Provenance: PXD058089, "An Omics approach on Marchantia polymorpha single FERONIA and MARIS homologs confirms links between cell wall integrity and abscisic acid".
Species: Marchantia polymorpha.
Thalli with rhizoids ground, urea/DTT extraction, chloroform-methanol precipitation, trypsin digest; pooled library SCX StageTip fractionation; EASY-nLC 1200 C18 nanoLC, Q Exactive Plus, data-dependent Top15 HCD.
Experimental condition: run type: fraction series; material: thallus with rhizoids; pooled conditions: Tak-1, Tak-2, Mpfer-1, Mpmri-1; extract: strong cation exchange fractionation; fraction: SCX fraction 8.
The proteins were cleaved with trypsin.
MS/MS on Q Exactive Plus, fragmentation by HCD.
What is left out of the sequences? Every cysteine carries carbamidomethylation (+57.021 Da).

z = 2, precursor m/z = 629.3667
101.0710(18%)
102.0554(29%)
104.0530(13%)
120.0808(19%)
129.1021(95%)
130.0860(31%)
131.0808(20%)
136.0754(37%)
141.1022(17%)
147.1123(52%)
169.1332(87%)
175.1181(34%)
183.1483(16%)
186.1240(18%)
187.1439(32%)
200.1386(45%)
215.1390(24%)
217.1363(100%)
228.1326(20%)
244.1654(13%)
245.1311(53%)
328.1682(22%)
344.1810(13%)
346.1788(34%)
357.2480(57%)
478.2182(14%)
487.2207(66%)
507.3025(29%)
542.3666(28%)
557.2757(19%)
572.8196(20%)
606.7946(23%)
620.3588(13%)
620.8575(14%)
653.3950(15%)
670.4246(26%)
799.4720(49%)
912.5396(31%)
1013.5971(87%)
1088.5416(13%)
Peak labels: 147.1123: y1, 357.2480: y3, 542.3666: y5, 670.4246: y6, 799.4720: y7, 912.5396: y8, 1013.5971: y9, 507.3025: y9²⁺, 572.8196: y10²⁺, 245.1311: b2, 346.1788: b3, 129.1021: y1-H2O, 130.0860: y1-NH3, 653.3950: y6-NH3, 328.1682: b3-H2O, 217.1363: a2, 620.3588: parent-H2O²⁺, 620.8575: parent-NH3²⁺, 186.1240: GK internal, 187.1439: TL-CO internal, 215.1390: TL internal, 344.1810: TLE internal, 101.0710: immonium Q, 102.0554: immonium E, 104.0530: immonium M
Putative peptide: LMTLEQGKPLK
Est. probability: 0.99
Monoisotopic mass: 1256.7162 Da; Error: +2.1 ppm; Bond coverage: 8 of 10